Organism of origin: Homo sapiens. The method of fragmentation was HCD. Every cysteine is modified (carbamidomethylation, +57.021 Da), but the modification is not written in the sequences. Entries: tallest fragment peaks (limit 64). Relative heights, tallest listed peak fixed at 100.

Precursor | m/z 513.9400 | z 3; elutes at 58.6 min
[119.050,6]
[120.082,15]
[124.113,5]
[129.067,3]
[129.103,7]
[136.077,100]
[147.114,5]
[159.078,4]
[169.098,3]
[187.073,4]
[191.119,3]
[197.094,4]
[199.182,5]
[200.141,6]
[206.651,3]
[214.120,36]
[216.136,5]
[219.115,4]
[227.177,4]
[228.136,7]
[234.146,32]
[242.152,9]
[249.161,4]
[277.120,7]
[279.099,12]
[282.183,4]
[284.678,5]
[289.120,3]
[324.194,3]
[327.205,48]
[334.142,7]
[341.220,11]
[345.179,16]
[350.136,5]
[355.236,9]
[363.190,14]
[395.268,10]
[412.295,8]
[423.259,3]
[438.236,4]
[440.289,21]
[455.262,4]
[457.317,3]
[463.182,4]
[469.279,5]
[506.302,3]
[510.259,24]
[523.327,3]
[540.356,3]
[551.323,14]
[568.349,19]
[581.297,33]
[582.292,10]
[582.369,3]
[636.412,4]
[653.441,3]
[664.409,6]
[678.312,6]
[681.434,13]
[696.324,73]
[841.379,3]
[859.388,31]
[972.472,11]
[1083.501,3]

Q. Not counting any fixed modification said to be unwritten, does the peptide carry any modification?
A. The answer is no.

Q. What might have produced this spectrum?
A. VNLIQLYDAFESK
Conf.: good, 90%
Close rivals: none

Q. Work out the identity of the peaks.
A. imm(Y) 136.077 | y6+ 696.324 | b3+ 327.205 | b2+ 214.120 | y5+ 581.297 | y2+ 234.146 | y7+ 859.388 | y4+ 510.259 | b4+ 440.289 | b5+ 568.349 | y3-H2O+ 345.179 | imm(F) 120.082 | b5-NH3+ 551.323 | y3+ 363.190 | b6+ 681.434 | internal YD 279.099 | internal NLI 341.220 | y8+ 972.472 | internal IQ 242.152 | internal LIQ 355.236 | a4+ 412.295 | internal DAF 334.142 | y1-H2O+ 129.103 | internal NL 228.136 | internal FE 277.120 | b6-NH3+ 664.409 | y6-H2O+ 678.312 | internal NL-CO 200.141 | internal LI-CO 199.182 | internal YDA 350.136 | internal NLIQ 469.279 | y2-H2O+ 216.136 | y1+ 147.114 | internal DA-CO 159.078 | b2-NH3+ 197.094 | internal AF 219.115 | internal LI 227.177 | internal DA 187.073 | b4-NH3+ 423.259 | internal AF-CO 191.119 | a6+ 653.441 | y9-NH3+ 1083.501 | a5+ 540.356 | y7-H2O+ 841.379

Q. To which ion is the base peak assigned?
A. m/z 136.077 is due to imm(Y), that is, the immonium ion of tyrosine.